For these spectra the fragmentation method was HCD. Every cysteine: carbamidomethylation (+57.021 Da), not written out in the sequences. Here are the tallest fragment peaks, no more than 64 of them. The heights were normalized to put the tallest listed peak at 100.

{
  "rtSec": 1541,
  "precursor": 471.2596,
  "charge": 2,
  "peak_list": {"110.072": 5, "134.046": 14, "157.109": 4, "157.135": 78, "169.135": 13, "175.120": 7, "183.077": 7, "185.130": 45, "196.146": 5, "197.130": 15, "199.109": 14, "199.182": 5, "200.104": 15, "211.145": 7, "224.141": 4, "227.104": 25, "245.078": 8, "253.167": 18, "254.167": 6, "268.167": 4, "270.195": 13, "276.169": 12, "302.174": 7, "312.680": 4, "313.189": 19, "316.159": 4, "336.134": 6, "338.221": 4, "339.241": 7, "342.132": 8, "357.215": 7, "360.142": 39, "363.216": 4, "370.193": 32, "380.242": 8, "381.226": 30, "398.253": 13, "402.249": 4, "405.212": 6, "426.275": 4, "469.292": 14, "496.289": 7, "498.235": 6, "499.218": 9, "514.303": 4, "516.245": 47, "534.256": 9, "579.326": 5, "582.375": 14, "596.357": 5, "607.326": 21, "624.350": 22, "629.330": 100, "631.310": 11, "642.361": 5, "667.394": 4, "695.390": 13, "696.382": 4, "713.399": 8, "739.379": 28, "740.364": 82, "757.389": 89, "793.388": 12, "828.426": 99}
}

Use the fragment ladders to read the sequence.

The precursor ion (m/z 471.2596, charge 2+) has a neutral mass of 940.505 Da.

y ladder (C-terminus first), start = water + proton (19.018):
y1 134.046: +115.028 = D
y3 360.142: +226.096 = a gap (could be E + P, in either order)
y4 516.245: +156.103 = R
y5 629.330: +113.085 = L/I
y6 757.389: +128.059 = Q
y7 828.426: +71.037 = A
The last y ion falls 113.09 short of MH+, which corresponds to L/I

b series, read from the N-terminus, beginning at a proton (1.007):
b2 185.130: +184.123 = a gap (could be A + L/I, in either order)
b3 313.189: +128.059 = Q
b4 426.275: +113.086 = L/I
b5 582.375: +156.100 = R
Between the last b ion and the whole peptide (MH+ - H2O): 341.13 = a gap, not read here

Combined: LAQLR[226.096 Da]D. These steps give only the mass of each gap. I and L are not distinguished.

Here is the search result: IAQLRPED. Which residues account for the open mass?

226.096 = PE (calculated 226.095)
Peptide mass: 940.498 Da (calculated).

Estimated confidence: 99%
Matched peaks: y5 (629.33); y7 (828.43); y6 (757.39); y6-NH3 (740.36); a2 (157.14); y4 (516.25); b2 (185.13); y3 (360.14); y6-H2O++ (370.19); y6-H2O (739.38); internal PE (227.10); b3 (313.19); internal AQ (200.10); y1 (134.05); internal AQLR (469.29); internal PE-CO (199.11); b5 (582.38); internal QLR (398.25); internal LR (270.20); y4-NH3 (499.22); y3-H2O (342.13); y2-H2O (245.08); internal LRPE (496.29); y4-H2O (498.24); b4 (426.28)